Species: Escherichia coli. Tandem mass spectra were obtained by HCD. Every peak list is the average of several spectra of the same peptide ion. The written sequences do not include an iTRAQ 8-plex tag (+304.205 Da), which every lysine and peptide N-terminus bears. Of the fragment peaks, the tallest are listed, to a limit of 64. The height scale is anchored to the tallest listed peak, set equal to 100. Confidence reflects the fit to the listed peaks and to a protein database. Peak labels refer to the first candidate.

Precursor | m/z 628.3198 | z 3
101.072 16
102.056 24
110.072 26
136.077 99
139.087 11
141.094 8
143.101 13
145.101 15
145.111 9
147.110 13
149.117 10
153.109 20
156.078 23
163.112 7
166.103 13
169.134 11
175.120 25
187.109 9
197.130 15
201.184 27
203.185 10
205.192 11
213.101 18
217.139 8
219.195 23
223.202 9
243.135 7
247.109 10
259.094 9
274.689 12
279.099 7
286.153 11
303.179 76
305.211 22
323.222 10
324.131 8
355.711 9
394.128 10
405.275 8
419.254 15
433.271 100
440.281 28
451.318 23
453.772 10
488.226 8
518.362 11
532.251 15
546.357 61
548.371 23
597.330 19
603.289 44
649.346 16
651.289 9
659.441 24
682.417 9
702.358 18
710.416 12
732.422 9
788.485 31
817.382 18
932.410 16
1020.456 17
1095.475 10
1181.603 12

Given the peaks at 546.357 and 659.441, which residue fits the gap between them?
Difference 113.084, in line with leucine or isoleucine (L/I) (residue mass 113.084).

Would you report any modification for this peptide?
None to report.

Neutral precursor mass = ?
Computed: 1881.938 Da. Method: (m/z − 1.00728) × 3.

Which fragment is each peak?
immonium Q	101.072
immonium E	102.056
immonium Y	136.077
y1	175.120
internal-LE	243.135
internal-YD	279.099
y2-NH3	286.153
y2	303.179
tag ion	305.211
internal-YDD	394.128
a1	405.275
b1	433.271
a2	518.362
y4	532.251
b2	546.357
y5	603.289
b3	659.441
y6	702.358
b4	788.485
y7	817.382
y8	932.410
y9	1095.475
b7	1181.603

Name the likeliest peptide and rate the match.
QLLEYDDVANDQR
Estimated probability: 0.99

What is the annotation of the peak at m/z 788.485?
mz=788.485; ion=b4; description=the first 4 residues (QLLE), charge 1+

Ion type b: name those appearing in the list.
b1, b2, b3, b4 and b7.

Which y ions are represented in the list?
y1, y2, y4, y5, y6, y7, y8 and y9.

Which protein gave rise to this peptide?
Protein translocase subunit SecA (secA, P10408), residues 644 to 656.